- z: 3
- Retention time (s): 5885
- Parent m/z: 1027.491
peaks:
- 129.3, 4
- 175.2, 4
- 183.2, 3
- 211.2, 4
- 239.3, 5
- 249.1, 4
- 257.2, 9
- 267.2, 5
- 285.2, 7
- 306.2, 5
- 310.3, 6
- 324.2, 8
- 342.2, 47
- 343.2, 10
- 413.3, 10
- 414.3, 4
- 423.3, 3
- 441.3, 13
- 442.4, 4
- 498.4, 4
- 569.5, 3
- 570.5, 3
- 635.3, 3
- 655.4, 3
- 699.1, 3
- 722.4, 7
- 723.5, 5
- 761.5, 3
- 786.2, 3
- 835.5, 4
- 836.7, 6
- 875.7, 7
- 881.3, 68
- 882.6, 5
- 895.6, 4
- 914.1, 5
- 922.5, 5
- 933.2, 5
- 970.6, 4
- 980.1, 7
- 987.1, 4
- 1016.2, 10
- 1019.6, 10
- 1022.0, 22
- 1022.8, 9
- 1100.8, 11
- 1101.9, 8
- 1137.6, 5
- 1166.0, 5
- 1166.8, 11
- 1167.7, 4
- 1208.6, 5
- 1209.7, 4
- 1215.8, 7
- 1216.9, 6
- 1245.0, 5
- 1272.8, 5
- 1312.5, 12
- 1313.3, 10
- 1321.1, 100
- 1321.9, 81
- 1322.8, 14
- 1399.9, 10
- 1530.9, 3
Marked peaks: [(1321.1, "y23++"), (342.2, "b3+"), (1022.0, "p-H2O+++"), (441.3, "b4+"), (1100.8, "y19++"), (413.3, "a4+"), (257.2, "a2+"), (324.2, "b3-H2O+"), (722.4, "y5+"), (1215.8, "y21++"), (285.2, "b2+"), (836.7, "y15++"), (922.5, "y7+"), (1208.6, "y10+"), (1137.6, "y9+"), (1166.0, "y20++"), (267.2, "b2-H2O+"), (498.4, "y3+"), (1209.7, "y10+ 13C"), (175.2, "y1+"), (835.5, "y6+"), (442.4, "b4+ 13C"), (786.2, "y14++"), (655.4, "y11++"), (635.3, "y4+"), (569.5, "y9++"), (423.3, "b4-H2O+")]
Plausible peptides:
1) (ac)-ELGVPIVMHDYLTGGFTANTSLSHYC(cam)R | 85%
Elemental formula: C136H206N36O42S2; Theoretical neutral mass: 3079.4532 Da; Explained intensity: 46%; Source protein: Ribulose bisphosphate carboxylase large chain (rbcL, O03042); Position in protein: 259-285

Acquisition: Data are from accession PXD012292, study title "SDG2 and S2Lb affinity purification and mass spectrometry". The sample was taken from Arabidopsis thaliana. Conditions of this sample: material: seedlings; time: 10 days old. Proteins were proteolysed with trypsin. Measured on Orbitrap Fusion. The fragment scans are low resolution (about ±0.5 m/z).